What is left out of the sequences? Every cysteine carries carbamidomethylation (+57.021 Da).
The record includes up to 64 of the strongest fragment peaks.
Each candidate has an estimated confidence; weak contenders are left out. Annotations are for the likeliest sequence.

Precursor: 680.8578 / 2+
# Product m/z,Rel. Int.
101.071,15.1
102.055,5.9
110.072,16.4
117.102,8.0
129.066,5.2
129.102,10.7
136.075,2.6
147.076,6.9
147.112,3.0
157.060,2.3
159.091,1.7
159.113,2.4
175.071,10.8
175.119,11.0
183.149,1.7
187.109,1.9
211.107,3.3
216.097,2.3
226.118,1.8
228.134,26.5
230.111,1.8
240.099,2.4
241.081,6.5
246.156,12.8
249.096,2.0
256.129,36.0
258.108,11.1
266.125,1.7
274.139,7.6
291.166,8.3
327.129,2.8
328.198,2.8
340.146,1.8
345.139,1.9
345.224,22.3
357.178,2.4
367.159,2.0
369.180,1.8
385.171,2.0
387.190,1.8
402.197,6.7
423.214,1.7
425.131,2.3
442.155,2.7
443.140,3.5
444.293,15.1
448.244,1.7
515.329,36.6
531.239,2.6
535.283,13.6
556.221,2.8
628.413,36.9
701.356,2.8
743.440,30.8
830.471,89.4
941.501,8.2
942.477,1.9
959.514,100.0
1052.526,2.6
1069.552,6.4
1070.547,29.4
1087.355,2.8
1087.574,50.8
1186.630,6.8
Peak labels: y1 +R = 175.119, y2 +A = 246.156, y3 +V = 345.224, y4 +V = 444.293, y5 +A = 515.329, y6 +I = 628.413, y7 +D = 743.440, y8 +S = 830.471, y9 +E = 959.514, y10 +Q = 1087.574, y11 +V = 1186.630, b2 +SS = 175.071, b3 +V = 274.139, b4 +Q = 402.197, b5 +E = 531.239, y3-NH3 = 328.198, y9-H2O = 941.501, y10-H2O = 1069.552, y10-NH3 = 1070.547, y10-H2O 2+ = 535.283, b2-H2O = 157.060, b3-H2O = 256.129, b4-NH3 = 385.171, a2 = 147.076, internal-SV-CO = 159.113, internal-SV = 187.109, internal-VQ = 228.134, internal-QE-CO = 230.111, internal-QE-H2O = 240.099, internal-QE = 258.108, internal-QES-H2O = 327.129, internal-QES = 345.139, internal-VQE = 357.178, internal-SDIA = 387.190, immonium Q = 101.071, immonium E = 102.055
Candidates, best first:
* SSVQESDIAVVAR, probability 99%
Measured neutral mass: 1359.701 Da
Termini: one end was not made by the enzyme
Order not fixed by the main ion series: none

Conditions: The proteins had been digested by trypsin. Note that the instrument was Q Exactive Plus.